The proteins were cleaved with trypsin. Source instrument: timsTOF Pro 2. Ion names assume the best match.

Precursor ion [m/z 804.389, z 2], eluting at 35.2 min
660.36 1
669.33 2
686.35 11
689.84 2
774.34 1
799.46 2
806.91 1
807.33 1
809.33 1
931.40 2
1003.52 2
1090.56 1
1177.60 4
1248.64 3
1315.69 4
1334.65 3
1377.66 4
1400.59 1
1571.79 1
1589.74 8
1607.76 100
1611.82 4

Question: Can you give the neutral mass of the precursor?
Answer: By the relation M = (m/z − 1.00728) × 2, M is 1606.763 Da.

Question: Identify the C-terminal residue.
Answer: Lysine (K).

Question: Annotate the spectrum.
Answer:
y6	686.35
y7	799.46
y9	1003.52
y10	1090.56
y11	1177.60
y12	1248.64
y13	1377.66
b8	809.33
y6-NH3	669.33
prec	1607.76

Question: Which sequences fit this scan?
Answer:
1. TEEASSGFLPGDRNK [0.99]

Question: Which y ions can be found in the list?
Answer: y6, y7, y9, y10, y11, y12 and y13.